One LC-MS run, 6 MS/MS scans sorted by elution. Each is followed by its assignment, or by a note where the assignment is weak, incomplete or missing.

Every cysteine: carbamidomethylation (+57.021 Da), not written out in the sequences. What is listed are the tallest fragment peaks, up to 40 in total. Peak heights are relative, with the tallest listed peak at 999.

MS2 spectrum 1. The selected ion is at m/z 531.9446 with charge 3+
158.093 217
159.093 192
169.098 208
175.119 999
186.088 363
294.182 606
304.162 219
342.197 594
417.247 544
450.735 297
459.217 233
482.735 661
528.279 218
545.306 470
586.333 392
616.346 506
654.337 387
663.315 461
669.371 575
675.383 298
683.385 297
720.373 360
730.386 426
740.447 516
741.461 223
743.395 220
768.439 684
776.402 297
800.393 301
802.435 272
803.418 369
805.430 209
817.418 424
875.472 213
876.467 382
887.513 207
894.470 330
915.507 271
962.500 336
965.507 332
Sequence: KSENFGLSNAQLER with an M+1 precursor (confidence 90%)
Bonds covered: 9 of 13; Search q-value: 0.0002; Taxon: Bombyx mori; Neutral mass: 1592.812 Da (M+1 peak); Order taken from the database: K1-N4, F5-G6
Peak assignments: 158.093: y1-NH3; 175.119: y1; 304.162: y2; 417.247: y3; 459.217: b4; 528.279: y4-NH3; 545.306: y4; 616.346: y5; 663.315: b6; 730.386: y6; 776.402: b7; 800.393: y7-NH3; 817.418: y7

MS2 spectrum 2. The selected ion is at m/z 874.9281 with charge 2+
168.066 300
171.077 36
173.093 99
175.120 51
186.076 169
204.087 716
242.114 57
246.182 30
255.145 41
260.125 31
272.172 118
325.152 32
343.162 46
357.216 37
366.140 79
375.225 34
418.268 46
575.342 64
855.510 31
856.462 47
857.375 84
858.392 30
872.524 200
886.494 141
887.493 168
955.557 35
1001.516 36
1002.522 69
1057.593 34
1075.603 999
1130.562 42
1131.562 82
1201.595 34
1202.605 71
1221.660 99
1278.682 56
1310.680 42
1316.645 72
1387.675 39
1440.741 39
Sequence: TASTANAEDPDVSIEVK with an M+2 precursor (confidence 75%); else TASTAN(deam)AEDPDVSIEVK with an M+1 precursor (confidence 10%)
Taxon: Bombyx mori; Neutral mass: 1747.842 Da (M+2 peak)
Peak assignments for the first candidate: 173.093: b2; 242.114: b3-H2O; 246.182: y2; 260.125: b3; 343.162: b4-H2O; 357.216: y3-H2O; 375.225: y3; 575.342: y5; 886.494: y8; 887.493: y8 isotope; 1001.516: y9; 1002.522: y9 isotope; 1130.562: y10; 1131.562: y10 isotope; 1201.595: y11; 1202.605: y11 isotope

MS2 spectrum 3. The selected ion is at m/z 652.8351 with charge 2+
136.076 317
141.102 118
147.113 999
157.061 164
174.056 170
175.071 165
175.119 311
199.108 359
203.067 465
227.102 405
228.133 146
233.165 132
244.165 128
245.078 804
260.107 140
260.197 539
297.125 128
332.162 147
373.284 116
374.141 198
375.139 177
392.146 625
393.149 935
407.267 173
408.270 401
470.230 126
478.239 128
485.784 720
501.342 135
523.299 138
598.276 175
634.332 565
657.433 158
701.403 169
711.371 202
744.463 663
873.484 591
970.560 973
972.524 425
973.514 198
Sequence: SDMPESGVQLLK with an M+1 precursor (confidence 99%)
Bonds covered: 8 of 11; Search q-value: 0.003; Taxon: Bombyx mori; Neutral mass: 1303.656 Da (M+1 peak); Order taken from the database: S1-D2, P4-E5, G7-V8
Peak assignments: 147.113: y1; 175.071: a2; 203.067: b2; 260.197: y2; 373.284: y3; 470.230: int PESGV; 485.784: y9++; 501.342: y4; 657.433: y6; 744.463: y7; 970.560: y9

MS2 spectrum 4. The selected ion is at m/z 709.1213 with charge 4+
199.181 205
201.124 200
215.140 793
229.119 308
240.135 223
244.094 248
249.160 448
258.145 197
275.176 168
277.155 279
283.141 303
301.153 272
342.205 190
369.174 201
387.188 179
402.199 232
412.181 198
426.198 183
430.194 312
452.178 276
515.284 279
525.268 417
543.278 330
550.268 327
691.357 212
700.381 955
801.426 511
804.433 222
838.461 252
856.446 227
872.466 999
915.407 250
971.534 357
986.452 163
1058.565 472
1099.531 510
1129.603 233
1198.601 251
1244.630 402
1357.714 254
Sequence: LAEEKEGVAGDVYILDASVATPTHFAK with an M+2 precursor (confidence 90%)
Bonds covered: 11 of 26; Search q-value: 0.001; Taxon: Bombyx mori; Neutral mass: 2832.456 Da (M+2 peak); Order taken from the database: L1-V8, A9-D11, Y13-I14, P22-K27
Peak assignments: 201.124: y2-NH3; 229.119: int LD; 240.135: int EK-H2O; 244.094: int AGD; 258.145: int EK; 277.155: b5-H2O++; 342.205: int ILD; 387.188: int EEK; 550.268: b11++; 700.381: y6; 801.426: y7; 856.446: b8; 872.466: y8; 971.534: y9; 1058.565: y10; 1099.531: b11; 1129.603: y11; 1198.601: b12; 1244.630: y12; 1357.714: y13

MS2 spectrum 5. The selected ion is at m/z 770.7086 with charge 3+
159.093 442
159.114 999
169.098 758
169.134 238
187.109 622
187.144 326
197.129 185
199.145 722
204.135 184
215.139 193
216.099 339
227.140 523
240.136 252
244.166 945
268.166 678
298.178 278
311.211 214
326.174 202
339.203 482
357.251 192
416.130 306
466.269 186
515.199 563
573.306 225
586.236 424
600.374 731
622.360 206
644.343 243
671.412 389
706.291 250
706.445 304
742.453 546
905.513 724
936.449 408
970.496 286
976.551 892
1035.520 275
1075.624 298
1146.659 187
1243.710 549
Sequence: SVSQPVETGTASEVDYDWLPK with an M+2 precursor (confidence 90%)
Bonds covered: 5 of 20; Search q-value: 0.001; Taxon: Bombyx mori; Neutral mass: 2309.104 Da (M+2 peak); Order taken from the database: S1-V2, S3-E13, D15-W18, P20-K21
Peak assignments: 159.093: imm. W; 159.114: a2; 169.098: b2-H2O; 187.109: b2; 227.140: y2-NH3; 244.166: y2; 326.174: int PVE; 357.251: y3; 936.449: y7; 1035.520: y8

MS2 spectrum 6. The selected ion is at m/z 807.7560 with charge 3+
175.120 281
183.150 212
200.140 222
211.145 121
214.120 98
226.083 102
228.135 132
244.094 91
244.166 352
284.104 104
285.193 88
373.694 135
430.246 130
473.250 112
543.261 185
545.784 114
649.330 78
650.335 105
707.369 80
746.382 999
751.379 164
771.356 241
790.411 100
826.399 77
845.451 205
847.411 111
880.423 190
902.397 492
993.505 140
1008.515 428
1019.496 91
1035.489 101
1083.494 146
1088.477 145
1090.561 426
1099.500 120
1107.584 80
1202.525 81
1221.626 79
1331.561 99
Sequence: GVGVGSLQCLNLNVYVPNTATSR with an M+2 precursor (confidence 90%)
Bonds covered: 8 of 22; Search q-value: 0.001; Neutral mass: 2420.246 Da (M+2 peak); Order taken from the database: G1-G3, V4-L12, N18-S22
Peak assignments: 175.120: y1; 200.140: int LN-CO; 214.120: b3; 228.135: int LN; 373.694: y7++; 545.784: y10-NH3++; 649.330: y6; 650.335: y6 isotope; 746.382: y7; 845.451: y8; 1008.515: y9; 1090.561: y10-NH3; 1107.584: y10; 1221.626: y11

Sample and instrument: The sample analysed here came from Bombyx mori. Conditions of this sample: material: whole animal; time: pupa, day 3 post-pupation; stage: pupa. The digestion used trypsin. Instrument and fragmentation method: Orbitrap Exploris 480, HCD.